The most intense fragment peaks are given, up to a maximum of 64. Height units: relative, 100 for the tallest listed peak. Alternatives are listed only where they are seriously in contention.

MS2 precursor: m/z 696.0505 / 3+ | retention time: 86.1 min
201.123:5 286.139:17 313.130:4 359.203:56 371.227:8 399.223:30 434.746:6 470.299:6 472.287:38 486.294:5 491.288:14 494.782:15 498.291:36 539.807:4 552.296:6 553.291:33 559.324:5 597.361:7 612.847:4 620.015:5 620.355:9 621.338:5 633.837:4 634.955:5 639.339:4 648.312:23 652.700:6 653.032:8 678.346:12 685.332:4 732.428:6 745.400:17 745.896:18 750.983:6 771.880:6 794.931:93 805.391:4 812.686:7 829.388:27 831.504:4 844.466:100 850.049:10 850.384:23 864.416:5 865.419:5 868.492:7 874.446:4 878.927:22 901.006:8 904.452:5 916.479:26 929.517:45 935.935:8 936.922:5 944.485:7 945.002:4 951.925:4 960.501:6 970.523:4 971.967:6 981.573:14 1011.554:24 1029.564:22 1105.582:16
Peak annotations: 1105.582 = y9 | 553.291 = y9^2 | 745.400 = y12^2 +DRL | 794.931 = y13^2 +V | 844.466 = y14^2 +V | 901.006 = y15^2 +L | 929.517 = y16^2 +G | 620.015 = y16^3 | 286.139 = b3 +N[Deamidated]LG | 399.223 = b4 +L | 498.291 = b5 +V | 597.361 = b6 +V | 868.492 = b8 +DR | 434.746 = b8^2 | 981.573 = b9 +L | 491.288 = b9^2 | 970.523 = b17^2 | 201.123 = a2 | 371.227 = a4 | 470.299 = a5 | 745.896 = y12^2 13C
Peptide: N[Deamidated]LGLVVDRLPYQ[Deamidated]EEVVIK (0.98)
PTMs: deamidation on N1 and deamidation on Q12
Chemical formula: C95H156N22O30
Matched intensity: 51%
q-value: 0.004
Neutral mass: 2085.130 Da
Order not fixed by the main ion series: N1-L2, D7-R8, P10-I17

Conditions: Proteins were digested with trypsin. The instrument was LTQ Orbitrap Velos, and the fragmentation method was CID.